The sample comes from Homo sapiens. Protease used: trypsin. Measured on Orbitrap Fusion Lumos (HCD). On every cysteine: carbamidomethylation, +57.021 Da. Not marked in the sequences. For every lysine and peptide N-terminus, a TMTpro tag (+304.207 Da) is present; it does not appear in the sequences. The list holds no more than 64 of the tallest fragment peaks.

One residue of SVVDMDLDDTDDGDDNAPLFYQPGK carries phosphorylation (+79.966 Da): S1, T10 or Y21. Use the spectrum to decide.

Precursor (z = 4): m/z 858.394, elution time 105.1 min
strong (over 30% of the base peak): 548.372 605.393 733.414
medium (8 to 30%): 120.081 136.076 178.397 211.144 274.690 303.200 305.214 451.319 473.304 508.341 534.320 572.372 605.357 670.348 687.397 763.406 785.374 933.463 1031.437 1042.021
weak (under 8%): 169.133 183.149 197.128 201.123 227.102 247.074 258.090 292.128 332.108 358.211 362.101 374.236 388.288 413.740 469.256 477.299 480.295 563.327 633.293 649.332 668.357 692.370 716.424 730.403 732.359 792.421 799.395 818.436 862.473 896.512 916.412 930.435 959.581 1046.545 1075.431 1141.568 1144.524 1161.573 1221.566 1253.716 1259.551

Position of the modification: S1. Written out: S(+79.97)VVDMDLDDTDDGDDNAPLFYQPGK. When tested against b3 at 670.348, b4 at 785.374 and b6 at 1031.437, the placement at S1 holds and the placement at T10 does not. For b3 at 670.348, b4 at 785.374 and b6 at 1031.437, S1 gives a match and placement on Y21 gives none.

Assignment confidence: 99%
Labelled peaks: 120.081 -> immonium F | 136.076 -> immonium Y | 183.149 -> int PL-28 | 211.144 -> int PL | 247.074 -> int DM | 292.128 -> int YQ | 303.200 -> y3(2+) | 305.214 -> whole tag | 332.108 -> int DDT | 358.211 -> int PLF | 362.101 -> int DMD | 451.319 -> y1 | 473.304 -> b2-98 | 508.341 -> y2 | 572.372 -> b3-98 | 605.393 -> y3 | 649.332 -> int PLFYQ | 670.348 -> b3 | 687.397 -> b4-98 | 716.424 -> y4-17 | 785.374 -> b4 | 818.436 -> b5-98 | 896.512 -> y5 | 916.412 -> b5 | 933.463 -> b6-98 | 1031.437 -> b6 | 1046.545 -> b7-98 | 1144.524 -> b7 | 1161.573 -> b8-98 | 1253.716 -> y8 | 1259.551 -> b8